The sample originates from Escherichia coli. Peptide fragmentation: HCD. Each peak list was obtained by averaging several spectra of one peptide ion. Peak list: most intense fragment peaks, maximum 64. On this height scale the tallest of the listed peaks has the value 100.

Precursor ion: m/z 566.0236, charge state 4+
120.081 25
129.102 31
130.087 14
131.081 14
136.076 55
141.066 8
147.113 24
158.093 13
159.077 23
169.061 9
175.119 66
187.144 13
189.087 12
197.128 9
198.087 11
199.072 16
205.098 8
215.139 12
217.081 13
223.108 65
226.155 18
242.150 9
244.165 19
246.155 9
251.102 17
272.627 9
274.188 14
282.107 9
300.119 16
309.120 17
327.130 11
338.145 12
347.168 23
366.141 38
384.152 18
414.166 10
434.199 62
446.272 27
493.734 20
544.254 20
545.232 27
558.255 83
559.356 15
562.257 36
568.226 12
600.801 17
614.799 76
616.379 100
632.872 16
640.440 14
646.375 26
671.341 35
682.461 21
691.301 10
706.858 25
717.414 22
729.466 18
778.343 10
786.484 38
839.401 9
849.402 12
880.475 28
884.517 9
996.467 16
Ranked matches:
1) MANHNPLAHELIAASEQSGDR (0.99)
Modified residues: none
Monoisotopic mass: 2260.0655 Da
Share of listed intensity explained: 35%
Backbone bonds with an ion: 12 of 20
Species: Escherichia coli
Residues the ladder does not order: M1-N5, P6-A8, A14-S15, G19-D20
Fragment assignments: y1 (175.119), y3 (347.168), y4 (434.199), y5 (562.257), y6 (691.301), b5 (568.226), b8 (849.402), b9^2 (493.734), b10^2 (558.255), b11^2 (614.799), b12^2 (671.341), b13^2 (706.858), y1-NH3 (158.093), y5-NH3 (545.232), y5-H2O^2 (272.627), internal AHE (338.145)